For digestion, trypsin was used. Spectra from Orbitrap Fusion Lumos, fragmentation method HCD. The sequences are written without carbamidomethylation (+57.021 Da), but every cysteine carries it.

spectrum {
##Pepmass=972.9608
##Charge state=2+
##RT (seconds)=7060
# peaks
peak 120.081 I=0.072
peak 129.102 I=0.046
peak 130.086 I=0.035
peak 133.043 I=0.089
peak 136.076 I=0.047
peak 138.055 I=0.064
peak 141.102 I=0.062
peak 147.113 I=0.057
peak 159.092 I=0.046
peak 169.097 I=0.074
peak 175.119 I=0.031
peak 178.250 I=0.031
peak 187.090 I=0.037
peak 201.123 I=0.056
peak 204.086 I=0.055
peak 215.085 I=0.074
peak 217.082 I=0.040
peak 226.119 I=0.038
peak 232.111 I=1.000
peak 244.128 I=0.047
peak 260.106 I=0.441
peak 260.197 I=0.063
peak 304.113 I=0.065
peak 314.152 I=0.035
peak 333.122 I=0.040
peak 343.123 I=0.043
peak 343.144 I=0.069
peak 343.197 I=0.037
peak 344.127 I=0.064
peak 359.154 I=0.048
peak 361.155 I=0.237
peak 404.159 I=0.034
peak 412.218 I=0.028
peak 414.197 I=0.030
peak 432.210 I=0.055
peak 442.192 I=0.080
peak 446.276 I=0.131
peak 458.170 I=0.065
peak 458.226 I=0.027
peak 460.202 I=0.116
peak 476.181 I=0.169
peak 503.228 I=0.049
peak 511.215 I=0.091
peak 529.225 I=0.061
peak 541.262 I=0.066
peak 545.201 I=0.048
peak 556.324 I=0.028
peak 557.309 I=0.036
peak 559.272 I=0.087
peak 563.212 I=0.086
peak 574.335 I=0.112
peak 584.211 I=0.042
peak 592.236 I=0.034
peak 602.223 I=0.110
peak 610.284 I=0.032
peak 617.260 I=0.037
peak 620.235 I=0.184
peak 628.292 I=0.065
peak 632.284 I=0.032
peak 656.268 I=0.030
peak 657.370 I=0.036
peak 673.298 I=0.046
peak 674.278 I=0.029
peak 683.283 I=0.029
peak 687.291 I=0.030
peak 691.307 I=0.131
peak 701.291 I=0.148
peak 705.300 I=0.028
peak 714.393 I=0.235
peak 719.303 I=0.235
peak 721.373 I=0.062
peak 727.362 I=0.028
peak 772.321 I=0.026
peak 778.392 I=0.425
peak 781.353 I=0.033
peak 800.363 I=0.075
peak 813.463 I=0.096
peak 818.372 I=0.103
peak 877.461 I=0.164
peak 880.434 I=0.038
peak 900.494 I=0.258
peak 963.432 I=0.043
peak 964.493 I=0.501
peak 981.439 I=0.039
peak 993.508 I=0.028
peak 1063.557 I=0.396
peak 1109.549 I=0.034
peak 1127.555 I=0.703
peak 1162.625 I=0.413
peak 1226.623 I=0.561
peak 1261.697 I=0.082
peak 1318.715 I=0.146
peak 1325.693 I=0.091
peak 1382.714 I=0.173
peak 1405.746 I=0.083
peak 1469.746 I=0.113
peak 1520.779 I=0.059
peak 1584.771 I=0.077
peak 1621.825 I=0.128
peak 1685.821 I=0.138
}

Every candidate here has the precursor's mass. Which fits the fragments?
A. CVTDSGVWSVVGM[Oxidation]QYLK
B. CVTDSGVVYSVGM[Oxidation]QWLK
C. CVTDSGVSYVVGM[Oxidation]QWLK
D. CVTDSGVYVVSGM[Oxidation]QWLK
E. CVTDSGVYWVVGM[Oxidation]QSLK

B

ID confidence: 0.99
Matched peaks: 232.111 a2; 1127.555 y9; 1226.623 y10; 964.493 y8; 260.106 b2; 778.392 y6; 1162.625 y10-CH4SO; 1063.557 y9-CH4SO; 900.494 y8-CH4SO; 361.155 b3; 714.393 y6-CH4SO; 719.303 b7; 620.235 b6; 1382.714 y12; 476.181 b4; 877.461 y7; 701.291 b7-H2O; 1318.715 y12-CH4SO; 1685.821 y15; 691.307 a7; 446.276 y3; 1621.825 y15-CH4SO; 1469.746 y13; 574.335 y4; 602.223 b6-H2O; 818.372 b8; 813.463 y7-CH4SO; 1325.693 y11; 133.043 a1; 563.212 b5; 1405.746 y13-CH4SO; 1261.697 y11-CH4SO; 1584.771 y14; 800.363 b8-H2O; 343.144 b3-H2O; 304.113 TDS internal; 458.170 b4-H2O; 260.197 y2; 721.373 y5; 1520.779 y14-CH4SO; 147.113 y1; 201.123 VT internal; 545.201 b5-H2O; 359.154 DSGV internal; 244.128 SGV internal; 136.076 imm(Y); 159.092 imm(W); 129.102 y1-H2O; 963.432 b9-H2O; 333.122 GM[Oxidation]Q internal; 217.082 TD internal; 981.439 b9; 226.119 SGV-H2O internal; 343.197 SGVV internal; 557.309 y4-NH3; 657.370 y5-CH4SO; 130.086 y1-NH3; 592.236 a6; 1109.549 y9-H2O; 556.324 y4-H2O